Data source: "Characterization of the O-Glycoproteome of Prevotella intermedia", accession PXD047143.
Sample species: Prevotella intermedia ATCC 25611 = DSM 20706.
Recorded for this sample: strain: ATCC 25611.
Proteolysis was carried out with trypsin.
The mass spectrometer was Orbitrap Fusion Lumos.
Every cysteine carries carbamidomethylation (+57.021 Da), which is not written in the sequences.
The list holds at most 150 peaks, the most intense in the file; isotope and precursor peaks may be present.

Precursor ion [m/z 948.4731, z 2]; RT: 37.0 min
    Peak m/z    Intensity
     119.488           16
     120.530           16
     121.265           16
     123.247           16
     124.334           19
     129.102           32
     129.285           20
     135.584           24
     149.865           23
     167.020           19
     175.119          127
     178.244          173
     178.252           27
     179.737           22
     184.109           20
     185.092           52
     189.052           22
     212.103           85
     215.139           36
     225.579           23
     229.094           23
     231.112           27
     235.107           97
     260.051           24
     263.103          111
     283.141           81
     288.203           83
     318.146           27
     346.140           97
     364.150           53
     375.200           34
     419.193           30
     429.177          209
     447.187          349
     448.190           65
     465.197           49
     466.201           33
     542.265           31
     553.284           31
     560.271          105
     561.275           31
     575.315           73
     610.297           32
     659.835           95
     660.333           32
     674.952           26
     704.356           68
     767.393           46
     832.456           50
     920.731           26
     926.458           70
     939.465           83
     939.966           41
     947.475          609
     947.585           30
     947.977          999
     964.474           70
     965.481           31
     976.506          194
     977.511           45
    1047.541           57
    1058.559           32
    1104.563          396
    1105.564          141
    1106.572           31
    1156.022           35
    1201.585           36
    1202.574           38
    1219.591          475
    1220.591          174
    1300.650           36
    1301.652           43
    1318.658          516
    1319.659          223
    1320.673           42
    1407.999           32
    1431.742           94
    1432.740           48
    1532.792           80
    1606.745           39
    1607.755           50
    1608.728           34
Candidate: DFTTIVDGAGSKESIAER
Reliability: 50%
Runners-up: DFTTLVDGAGSKESIAER [50%]
These differ only by I and L, which have the same mass.
What each peak is (top candidate): y13 (1318.66), y12 (1219.59), y11 (1104.56), b4-H2O (447.19), y13 iso1 (1319.66), y9 (976.51), y12 iso1 (1220.59), y11 iso1 (1105.56), y1 (175.12), b2 (263.10), b5-H2O (560.27), b3-H2O (346.14), a2 (235.11), y13 2+ (659.84), y14 (1431.74), precursor-H2O 2+ (939.47), y15 (1532.79), y5 (575.32), y6 (704.36), b4-H2O iso1 (448.19), y10 (1047.54), b3 (364.15), y7 (832.46), b4 (465.20), y14 iso1 (1432.74), y9 iso1 (977.51), y13-H2O iso1 (1301.65), y13 iso2 (1320.67), precursor-H2O 2+ iso1 (939.97), y12-NH3 (1202.57), y13-H2O (1300.65), y12-H2O (1201.59), TI internal (215.14), y3 (375.20), y12 2+ (610.30), y13 2+ iso1 (660.33), y11 iso2 (1106.57), b5-H2O iso1 (561.28)